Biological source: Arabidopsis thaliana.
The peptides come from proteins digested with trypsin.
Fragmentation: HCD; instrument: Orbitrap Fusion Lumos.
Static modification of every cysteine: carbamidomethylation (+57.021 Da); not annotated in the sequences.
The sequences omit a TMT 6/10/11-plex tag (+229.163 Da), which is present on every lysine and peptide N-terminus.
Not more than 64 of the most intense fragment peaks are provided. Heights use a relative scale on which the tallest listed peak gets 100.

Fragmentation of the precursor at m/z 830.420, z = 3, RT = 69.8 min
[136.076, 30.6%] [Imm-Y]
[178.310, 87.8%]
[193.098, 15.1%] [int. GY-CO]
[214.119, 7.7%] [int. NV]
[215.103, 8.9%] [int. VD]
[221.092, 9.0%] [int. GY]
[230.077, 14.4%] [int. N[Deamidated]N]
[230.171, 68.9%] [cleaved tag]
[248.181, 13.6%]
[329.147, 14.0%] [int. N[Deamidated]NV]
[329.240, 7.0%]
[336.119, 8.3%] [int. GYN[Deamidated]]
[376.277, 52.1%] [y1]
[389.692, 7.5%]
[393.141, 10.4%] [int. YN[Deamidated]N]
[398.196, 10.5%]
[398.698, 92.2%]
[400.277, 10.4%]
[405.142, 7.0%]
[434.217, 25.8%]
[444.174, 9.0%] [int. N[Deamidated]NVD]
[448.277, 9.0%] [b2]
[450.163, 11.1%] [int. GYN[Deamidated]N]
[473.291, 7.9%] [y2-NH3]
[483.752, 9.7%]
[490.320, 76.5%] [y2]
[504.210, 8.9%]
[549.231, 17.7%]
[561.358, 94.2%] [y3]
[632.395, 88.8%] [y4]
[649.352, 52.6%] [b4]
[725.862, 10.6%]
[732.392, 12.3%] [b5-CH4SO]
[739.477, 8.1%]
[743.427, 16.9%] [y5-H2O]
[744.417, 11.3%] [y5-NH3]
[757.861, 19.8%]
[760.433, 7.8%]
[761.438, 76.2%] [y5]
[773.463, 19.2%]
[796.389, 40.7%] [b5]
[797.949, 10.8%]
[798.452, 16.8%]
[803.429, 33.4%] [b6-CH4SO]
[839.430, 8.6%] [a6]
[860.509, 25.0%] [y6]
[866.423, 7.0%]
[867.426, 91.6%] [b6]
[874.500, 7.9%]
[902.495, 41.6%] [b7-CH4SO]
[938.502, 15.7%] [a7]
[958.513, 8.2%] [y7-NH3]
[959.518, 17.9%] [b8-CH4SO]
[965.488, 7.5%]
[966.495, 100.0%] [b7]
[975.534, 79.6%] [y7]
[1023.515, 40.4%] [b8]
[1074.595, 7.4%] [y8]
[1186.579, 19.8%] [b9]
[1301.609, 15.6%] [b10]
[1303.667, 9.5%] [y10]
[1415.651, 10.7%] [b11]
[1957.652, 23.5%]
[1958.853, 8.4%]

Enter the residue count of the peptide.
19 residues in total.

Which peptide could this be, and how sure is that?
AFSNM[Oxidation]AVGYN[Deamidated]NVDVEAANK
Match probability: 95%

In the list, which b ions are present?
b2, b4, b5, b6, b7, b8, b9, b10 and b11.